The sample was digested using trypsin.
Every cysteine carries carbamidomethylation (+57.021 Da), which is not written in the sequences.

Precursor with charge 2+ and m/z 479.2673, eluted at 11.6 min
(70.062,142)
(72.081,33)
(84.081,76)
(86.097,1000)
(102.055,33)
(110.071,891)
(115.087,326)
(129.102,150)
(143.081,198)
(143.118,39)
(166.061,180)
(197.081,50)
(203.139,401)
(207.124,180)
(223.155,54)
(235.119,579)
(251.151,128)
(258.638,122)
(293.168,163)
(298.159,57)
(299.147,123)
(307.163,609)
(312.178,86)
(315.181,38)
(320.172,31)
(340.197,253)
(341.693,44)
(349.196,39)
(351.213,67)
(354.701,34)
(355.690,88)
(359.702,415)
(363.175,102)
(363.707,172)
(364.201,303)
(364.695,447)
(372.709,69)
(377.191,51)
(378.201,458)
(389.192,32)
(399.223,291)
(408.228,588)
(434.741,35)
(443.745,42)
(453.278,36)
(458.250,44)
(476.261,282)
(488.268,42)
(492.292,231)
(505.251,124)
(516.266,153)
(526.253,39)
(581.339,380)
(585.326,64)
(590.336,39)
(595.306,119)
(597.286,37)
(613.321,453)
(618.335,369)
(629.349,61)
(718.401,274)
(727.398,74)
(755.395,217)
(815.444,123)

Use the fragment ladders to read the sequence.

Precursor m/z = 479.2673, charge = 2+, neutral mass = 956.520 Da.

y ions in order from the C-terminus, measured from water plus a proton (19.018):
y2 203.139: +184.121 = possibly A + L/I
y3 340.197: +137.058 = H
y4 453.278: +113.081 = L/I
y(n) 581.339: +128.061 = possibly Q, or A + G
y(n) 718.401: +137.062 = H
y(n) 815.444: +97.043 = P
From the final y ion to the whole peptide (MH+): 142.08 = maybe A + A

b fragments, read from the N-terminus, starting with one proton (1.007):
b2 143.081: +142.074 = maybe A + A
b4 377.191: +234.110 = possibly A + Y, or F + S, or H + P
b(n) 505.251: +128.060 = possibly Q, or A + G
b(n) 618.335: +113.084 = L/I
b(n) 755.395: +137.060 = H
From the last b ion up to MH+ less water: 184.12 = possibly A + L/I

Partial sequence: [gap 142.074]PH[gap 128.060]LH[gap 184.121]. I and L are not distinguished.

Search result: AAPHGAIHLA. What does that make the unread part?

- AA: calculated 142.074, observed 142.074
- GA: calculated 128.059, observed 128.060
- LA: calculated 184.121, observed 184.121
Calculated mass 956.519 Da; observed 956.520 Da.

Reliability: 0.99
Peak identities:
86.097 immonium L/I
110.071 immonium H
115.087 a(2)
143.081 b(2)
203.139 y(2)
207.124 int. PH-CO
223.155 int. IH-CO
235.119 int. PH
251.151 int. IH
340.197 y(3)
349.196 a(4)
359.702 y(7)^2
363.175 int. APHG
377.191 b(4)
378.201 b(8)^2
408.228 y(8)^2
434.741 b(9)^2
443.745 y(9)^2
453.278 y(4)
476.261 int. PHGAI
505.251 b(6)
581.339 y(6)
590.336 a(7)
613.321 int. PHGAIH
618.335 b(7)
718.401 y(7)
727.398 a(8)
755.395 b(8)
815.444 y(8)